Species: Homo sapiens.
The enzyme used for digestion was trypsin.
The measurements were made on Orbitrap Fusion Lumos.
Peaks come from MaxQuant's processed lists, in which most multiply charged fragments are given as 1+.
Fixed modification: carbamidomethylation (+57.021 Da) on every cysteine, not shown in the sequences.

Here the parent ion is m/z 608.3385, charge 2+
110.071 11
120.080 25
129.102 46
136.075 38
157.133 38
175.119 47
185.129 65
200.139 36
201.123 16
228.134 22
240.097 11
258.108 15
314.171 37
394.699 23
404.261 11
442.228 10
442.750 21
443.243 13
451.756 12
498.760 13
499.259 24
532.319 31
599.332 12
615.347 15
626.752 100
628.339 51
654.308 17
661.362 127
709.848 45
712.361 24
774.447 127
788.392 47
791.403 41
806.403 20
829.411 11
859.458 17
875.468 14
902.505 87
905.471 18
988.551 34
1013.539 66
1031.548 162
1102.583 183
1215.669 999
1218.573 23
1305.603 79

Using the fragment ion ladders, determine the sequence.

The 2+ precursor at m/z 608.3385 corresponds to a neutral mass of 1214.662 Da.

The y series goes from the C-terminus, and its starting value is water plus a proton (19.018):
y1 175.119: +156.101 = R
y3 404.261: +229.142 = possibly K + T (order not shown)
y4 532.319: +128.058 = Q
y5 661.362: +129.043 = E
y6 774.447: +113.085 = L/I
y7 902.505: +128.058 = Q
y8 1031.548: +129.043 = E
y9 1102.583: +71.035 = A
MH+ - last y ion: 113.09 = L/I

b fragments, read from the N-terminus, starting with one proton (1.007):
b2 185.129: +184.122 = possibly A + L/I (order not shown)
b3 314.171: +129.042 = E
b4 442.228: +128.057 = Q

That gives LAEQLEQ{229.142}R; these steps do not settle the rest. L = Leu or Ile.

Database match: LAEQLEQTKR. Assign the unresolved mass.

229.142 = TK (calculated 229.143)
The whole peptide comes to 1214.662 Da, against 1214.662 measured.

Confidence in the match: confident
Labelled peaks: {"175.119": "y1 +R", "404.261": "y3 +TK", "532.319": "y4 +Q", "661.362": "y5 +E", "774.447": "y6 +L", "902.505": "y7 +Q", "451.756": "y7^2", "1031.548": "y8 +E", "1102.583": "y9 +A", "185.129": "b2 +LA", "314.171": "b3 +E", "442.228": "b4 +Q", "442.750": "y7-H2O^2", "443.243": "y7-NH3^2", "1013.539": "y8-H2O", "157.133": "a2", "599.332": "precursor-H2O^2", "1215.669": "precursor"}